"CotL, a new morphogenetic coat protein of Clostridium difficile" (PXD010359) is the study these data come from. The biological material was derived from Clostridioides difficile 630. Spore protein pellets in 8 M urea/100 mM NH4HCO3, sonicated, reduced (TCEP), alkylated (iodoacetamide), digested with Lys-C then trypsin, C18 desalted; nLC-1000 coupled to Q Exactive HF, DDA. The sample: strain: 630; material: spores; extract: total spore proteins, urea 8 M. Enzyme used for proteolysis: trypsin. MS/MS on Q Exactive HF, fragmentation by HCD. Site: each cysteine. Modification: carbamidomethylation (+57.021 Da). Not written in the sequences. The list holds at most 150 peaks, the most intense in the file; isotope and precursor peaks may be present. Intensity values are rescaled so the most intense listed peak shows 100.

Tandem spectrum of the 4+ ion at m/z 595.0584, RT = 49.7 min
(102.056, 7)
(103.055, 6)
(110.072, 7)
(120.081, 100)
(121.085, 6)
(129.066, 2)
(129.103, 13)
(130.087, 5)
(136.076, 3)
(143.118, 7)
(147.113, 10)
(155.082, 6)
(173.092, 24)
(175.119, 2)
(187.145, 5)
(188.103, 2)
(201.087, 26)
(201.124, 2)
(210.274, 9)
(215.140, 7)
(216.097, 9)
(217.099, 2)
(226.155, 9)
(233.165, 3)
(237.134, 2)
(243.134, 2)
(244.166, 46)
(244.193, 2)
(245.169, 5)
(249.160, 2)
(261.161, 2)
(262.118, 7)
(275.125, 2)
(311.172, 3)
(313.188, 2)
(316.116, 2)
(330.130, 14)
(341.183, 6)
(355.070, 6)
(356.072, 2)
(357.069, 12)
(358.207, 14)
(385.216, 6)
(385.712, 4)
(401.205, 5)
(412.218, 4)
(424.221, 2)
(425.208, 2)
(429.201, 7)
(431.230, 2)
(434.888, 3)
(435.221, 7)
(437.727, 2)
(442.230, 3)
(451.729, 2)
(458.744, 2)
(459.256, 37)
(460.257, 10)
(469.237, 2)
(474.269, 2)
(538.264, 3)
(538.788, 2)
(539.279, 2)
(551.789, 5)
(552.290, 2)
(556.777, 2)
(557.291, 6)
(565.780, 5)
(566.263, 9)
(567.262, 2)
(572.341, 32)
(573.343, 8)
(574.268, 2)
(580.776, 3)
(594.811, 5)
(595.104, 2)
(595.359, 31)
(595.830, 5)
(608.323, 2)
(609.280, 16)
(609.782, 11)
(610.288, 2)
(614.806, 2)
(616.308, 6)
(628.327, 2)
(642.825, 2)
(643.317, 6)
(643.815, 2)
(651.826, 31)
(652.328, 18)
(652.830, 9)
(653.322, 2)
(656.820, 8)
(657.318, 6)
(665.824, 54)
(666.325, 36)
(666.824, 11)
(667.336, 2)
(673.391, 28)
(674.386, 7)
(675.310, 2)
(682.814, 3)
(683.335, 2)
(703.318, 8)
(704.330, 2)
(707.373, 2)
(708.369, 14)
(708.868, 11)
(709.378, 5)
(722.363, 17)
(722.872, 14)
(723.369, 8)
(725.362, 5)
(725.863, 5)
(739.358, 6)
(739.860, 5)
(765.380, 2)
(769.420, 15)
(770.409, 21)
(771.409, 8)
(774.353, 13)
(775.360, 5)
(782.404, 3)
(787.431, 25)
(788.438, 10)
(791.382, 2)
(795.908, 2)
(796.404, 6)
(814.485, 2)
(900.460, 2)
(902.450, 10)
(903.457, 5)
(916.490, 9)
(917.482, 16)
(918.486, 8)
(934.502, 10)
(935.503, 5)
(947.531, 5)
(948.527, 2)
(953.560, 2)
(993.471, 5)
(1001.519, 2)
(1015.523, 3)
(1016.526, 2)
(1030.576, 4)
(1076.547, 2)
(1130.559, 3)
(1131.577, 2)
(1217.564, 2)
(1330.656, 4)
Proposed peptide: AEEVHHAKEEGIIFNTLTNPK (confidence 99%)
Mods: none; Molecular formula: C105H165N29O34; Calculated monoisotopic mass: 2376.2074 Da; Protein match: Glutamate synthase (aspB1, Q18C58); Organism: Clostridioides difficile; Precursor neutral mass: 2376.204 Da
What each peak is: 120.08 -> imm. F, 665.82 -> b12++, 244.17 -> y2+, 459.26 -> y4+, 666.33 -> b12++ 13C, 572.34 -> y5+, 673.39 -> y6+, 201.09 -> b2+, 787.43 -> y7+, 173.09 -> a2+, 770.41 -> y7-NH3+, 722.36 -> b13++, 609.28 -> b11++, 917.48 -> y8-NH3+, 769.42 -> y7-H2O+, 358.21 -> y3+, 330.13 -> b3+, 774.35 -> b7+, 129.10 -> y1-H2O+, 666.82 -> b12++ 13C2, 609.78 -> b11++ 13C, 788.44 -> y7+ 13C, 934.50 -> y8+, 460.26 -> y4+ 13C, 902.45 -> b8+, 147.11 -> y1+, 226.16 -> y2-H2O+, 916.49 -> y8-H2O+, 566.26 -> b5+, 216.10 -> internal-NT, 656.82 -> b12-H2O++, 573.34 -> y5+ 13C, 703.32 -> b6+, 771.41 -> y7-NH3+ 13C, 918.49 -> y8-NH3+ 13C, 262.12 -> internal-FN, 429.20 -> b4+, 110.07 -> imm. H, 215.14 -> internal-TL, 102.06 -> imm. E, 341.18 -> y3-NH3+, 657.32 -> b12-H2O++ 13C, 385.22 -> y7-H2O++, 121.09 -> imm. F 13C, 903.46 -> b8+ 13C, 401.21 -> a4+, 935.50 -> y8+ 13C, 130.09 -> y1-NH3+, 775.36 -> b7+ 13C, 187.15 -> internal-TL-CO, 245.17 -> y2+ 13C, 385.71 -> y7-NH3++, 1330.66 -> b12+, 233.17 -> internal-IF-CO, 442.23 -> y4-NH3+, 538.26 -> a5+, 580.78 -> b10++, 237.13 -> internal-VH, 217.10 -> internal-NT 13C, 1217.56 -> b11+, 795.91 -> b14++, 261.16 -> internal-IF, 458.74 -> y8-H2O++, 188.10 -> internal-NT-CO, 451.73 -> b8++, 275.13 -> internal-HH, 567.26 -> b5+ 13C, 610.29 -> b11++ 13C2, 316.12 -> internal-EEG, 1001.52 -> b18-H2O++